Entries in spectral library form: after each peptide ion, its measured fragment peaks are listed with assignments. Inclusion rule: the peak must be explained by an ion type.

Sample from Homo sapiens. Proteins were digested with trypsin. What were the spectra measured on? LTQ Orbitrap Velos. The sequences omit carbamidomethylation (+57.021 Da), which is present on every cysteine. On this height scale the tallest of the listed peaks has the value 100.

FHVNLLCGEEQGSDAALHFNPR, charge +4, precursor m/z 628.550
[187.071, 23][internal GE] [218.059, 18][internal CG] [255.144, 26][y2-NH3] [257.138, 17][a2] [272.172, 36][y2] [285.134, 77][b2] [335.674, 28][y5²⁺] [347.102, 22][internal CGE] [384.201, 42][b3] [386.216, 23][y3]
[463.252, 15][y8²⁺] [498.245, 38][b4] [533.282, 76][y4] [583.336, 25][a5] [592.791, 19][y11²⁺] [593.296, 19][y11²⁺+i] [611.329, 77][b5] [648.314, 15][y12-NH3²⁺] [670.341, 100][y5] [724.413, 27][b6]
[783.426, 48][y6] [854.464, 33][y7] [925.498, 29][y8] [1184.578, 27][y11]
Conf.: secure

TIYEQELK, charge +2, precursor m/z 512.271
[74.061, 7][a1] [84.045, 6][imm. E-H2O] [84.081, 8][imm. K-NH3] [86.097, 32][imm. L/I] [101.071, 24][imm. Q] [102.056, 2][imm. E] [129.102, 10][y1-H2O] [130.086, 7][y1-NH3] [136.076, 24][imm. Y] [147.113, 10][y1]
[187.144, 100][a2] [215.139, 8][b2] [240.098, 7][internal EQ-H2O] [258.108, 10][internal EQ] [260.196, 9][y2] [265.118, 7][internal YE-CO] [293.114, 6][internal YE] [369.139, 4][internal EQE-H2O] [371.230, 4][y3-H2O] [387.151, 3][internal EQE]
[389.239, 3][y3] [421.171, 6][internal YEQ] [500.274, 4][y4-NH3] [517.297, 3][y4] [550.210, 5][internal YEQE] [646.336, 3][y5] [809.403, 12][y6]
Conf.: secure

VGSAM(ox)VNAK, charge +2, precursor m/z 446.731
[72.082, 100][imm. V] [84.081, 18][imm. K-NH3] [104.054, 2][imm. M] [129.102, 24][a2] [130.087, 6][y1-NH3] [131.082, 4][internal SA-CO] [147.113, 7][y1] [157.097, 11][b2] [159.078, 2][internal SA] [198.088, 2][internal GSA-H2O]
[216.100, 1][internal GSA] [218.149, 3][y2] [244.130, 2][b3] [306.114, 1][internal SAM(ox)] [315.167, 2][b4] [332.193, 8][y3] [388.190, 2][y8-H2O²⁺] [431.262, 6][y4] [578.293, 3][y5] [649.331, 1][y6]
[672.370, 4][y7-CH4SO] [729.393, 7][y8-CH4SO] [736.369, 1][y7] [793.390, 4][y8]
Conf.: secure

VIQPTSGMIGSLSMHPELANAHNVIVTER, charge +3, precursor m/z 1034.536
[213.159, 17][b2] [242.149, 4][internal IQ] [343.162, 7][internal PTSG] [356.140, 6][internal SMH] [405.209, 5][y3] [474.204, 8][internal PTSGM] [504.277, 9][y4] [617.355, 17][y5] [781.918, 9][y14²⁺] [830.476, 17][y7]
[967.525, 9][y8] [1038.557, 20][y9] [1088.057, 7][y20²⁺] [1152.617, 10][y10] [1223.646, 20][y11] [1336.723, 15][y12] [1381.182, 10][y26²⁺] [1562.834, 100][y14] [1699.903, 9][y15]
Conf.: secure

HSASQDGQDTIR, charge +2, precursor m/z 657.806
[101.071, 2][imm. Q] [110.072, 100][imm. H] [158.092, 3][y1-NH3] [159.076, 2][internal SA] [175.119, 17][y1] [197.104, 5][a2] [207.087, 3][b2-H2O] [225.098, 29][b2] [278.125, 1][b3-H2O] [288.203, 3][y2]
[296.135, 3][b3] [389.250, 14][y3] [608.237, 1][b6-H2O] [626.247, 1][b6] [648.803, 5][precursor-H2O²⁺] [689.356, 20][y6] [804.379, 4][y7] [932.437, 1][y8] [1019.469, 7][y9] [1090.513, 12][y10]
[1177.541, 15][y11]
Conf.: secure

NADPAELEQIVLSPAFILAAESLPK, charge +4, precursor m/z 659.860
[185.091, 9][internal SP] [185.164, 9][internal IV-CO] [186.087, 39][b2] [201.086, 8][internal AE] [213.159, 9][internal IV] [226.154, 18][y2-H2O] [243.133, 6][internal EL] [244.165, 100][y2] [256.128, 20][internal SPA] [258.108, 18][internal EQ]
[261.161, 7][internal FI] [270.108, 6][internal AES-H2O] [288.120, 7][internal AES] [298.140, 51][internal PAE] [301.114, 20][b3] [316.165, 41][internal PAF] [359.155, 8][internal AAES] [398.165, 6][b4] [403.197, 7][internal SPAF] [411.224, 25][internal PAEL]
[413.165, 8][internal DPAE] [429.247, 11][internal PAFI] [444.284, 9][y4] [469.202, 6][b5] [540.264, 19][internal PAELE] [598.242, 34][b6] [644.354, 35][y6] [711.327, 30][b7] [715.397, 68][y7] [828.481, 47][y8]
[840.375, 18][b8] [941.565, 11][y9]
Conf.: secure